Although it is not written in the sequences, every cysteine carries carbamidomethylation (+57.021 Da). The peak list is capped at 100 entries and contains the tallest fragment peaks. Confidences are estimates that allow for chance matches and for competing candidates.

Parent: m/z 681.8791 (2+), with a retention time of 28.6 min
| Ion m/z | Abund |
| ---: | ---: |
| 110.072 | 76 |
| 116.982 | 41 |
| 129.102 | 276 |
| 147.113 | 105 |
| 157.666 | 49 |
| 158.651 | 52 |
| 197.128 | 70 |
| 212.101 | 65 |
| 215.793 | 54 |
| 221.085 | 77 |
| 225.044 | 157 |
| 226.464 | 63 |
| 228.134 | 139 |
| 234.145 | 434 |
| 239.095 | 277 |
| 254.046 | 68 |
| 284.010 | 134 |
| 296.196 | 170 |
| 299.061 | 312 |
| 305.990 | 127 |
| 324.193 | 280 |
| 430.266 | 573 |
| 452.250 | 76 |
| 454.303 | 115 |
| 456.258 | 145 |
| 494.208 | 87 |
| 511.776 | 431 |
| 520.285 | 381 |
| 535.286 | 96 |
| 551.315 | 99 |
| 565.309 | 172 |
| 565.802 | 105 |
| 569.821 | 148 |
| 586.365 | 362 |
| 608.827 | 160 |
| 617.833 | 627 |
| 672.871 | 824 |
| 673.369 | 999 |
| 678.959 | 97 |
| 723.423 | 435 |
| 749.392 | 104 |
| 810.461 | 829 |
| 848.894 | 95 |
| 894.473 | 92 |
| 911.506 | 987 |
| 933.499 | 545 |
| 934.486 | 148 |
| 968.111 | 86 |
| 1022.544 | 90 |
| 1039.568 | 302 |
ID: [-17.0265]-QLVQTSHRPVSK [99%]
PTMs: cyclisation to pyroglutamate on the N-terminus; Theoretical neutral mass: 1361.7415 Da; Error: +1.5 ppm; Bond coverage: 9 of 11; Protein: Tumor necrosis factor receptor superfamily member 19L (RELT, Q969Z4); Location: 252-263; Neutral mass: 1361.744 Da
Explained peaks:
| m/z | ion |
|---|---|
| 110.072 | imm(H) |
| 129.102 | y1-H2O |
| 147.113 | y1 |
| 197.128 | a2 |
| 228.134 | int(VQ) |
| 234.145 | y2 |
| 296.196 | a3 |
| 324.193 | b3 |
| 430.266 | y4 |
| 452.250 | b4 |
| 456.258 | y8²⁺ |
| 511.776 | y9-NH3²⁺ |
| 520.285 | y9²⁺ |
| 535.286 | b5-H2O |
| 565.309 | b10²⁺ |
| 569.821 | y10²⁺ |
| 586.365 | y5 |
| 608.827 | b11²⁺ |
| 672.871 | prec-H2O²⁺ |
| 673.369 | prec-NH3²⁺ |
| 723.423 | y6 |
| 810.461 | y7 |
| 894.473 | y8-NH3 |
| 911.506 | y8 |
| 933.499 | b8 |
| 1022.544 | y9-NH3 |
| 1039.568 | y9 |

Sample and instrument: The sample was sourced from Homo sapiens. Proteins were proteolysed with trypsin. For these spectra the fragmentation method was HCD.